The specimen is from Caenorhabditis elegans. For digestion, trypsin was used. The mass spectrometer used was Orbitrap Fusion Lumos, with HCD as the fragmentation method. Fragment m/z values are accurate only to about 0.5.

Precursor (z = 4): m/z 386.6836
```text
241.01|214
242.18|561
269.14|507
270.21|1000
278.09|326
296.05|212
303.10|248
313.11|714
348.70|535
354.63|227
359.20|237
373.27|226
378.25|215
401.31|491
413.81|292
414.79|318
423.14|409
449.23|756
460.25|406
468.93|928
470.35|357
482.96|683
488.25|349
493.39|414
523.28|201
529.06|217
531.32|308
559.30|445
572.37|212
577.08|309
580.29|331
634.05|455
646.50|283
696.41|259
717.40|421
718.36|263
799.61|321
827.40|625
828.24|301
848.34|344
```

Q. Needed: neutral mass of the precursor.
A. M = (m/z − 1.00728) × 4 = 1542.705 Da.

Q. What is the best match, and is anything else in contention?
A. RLMSAHMHMGNMK
Confidence in the match: 99%

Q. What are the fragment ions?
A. y2 +MK 278.09 | y4 +GN 449.23 | y5 +M 580.29 | y6 +H 717.40 | y6^2 359.20 | y7 +M 848.34 | y8^2 +H 493.39 | y9^2 +A 529.06 | y10^2 +S 572.37 | b2 +RL 270.21 | b3 +M 401.31 | b4 +S 488.25 | b5 +A 559.30 | b6 +H 696.41 | b6^2 348.70 | b7 +M 827.40 | b8^2 +H 482.96 | b10^2 +MG 577.08 | b11^2 +N 634.05 | b11^3 423.14 | a2 242.18 | a3 373.27 | b7 13C 828.24

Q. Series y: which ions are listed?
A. y2, y4, y5, y6, y7, y8, y9 and y10.

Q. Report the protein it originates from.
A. Myosin-1 (myo-1, P02567), residues 349 to 361; number of other genes with the same peptide: 1.

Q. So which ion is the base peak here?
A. That peak, m/z 270.21, is b2: the first 2 residues (RL), charge 1+.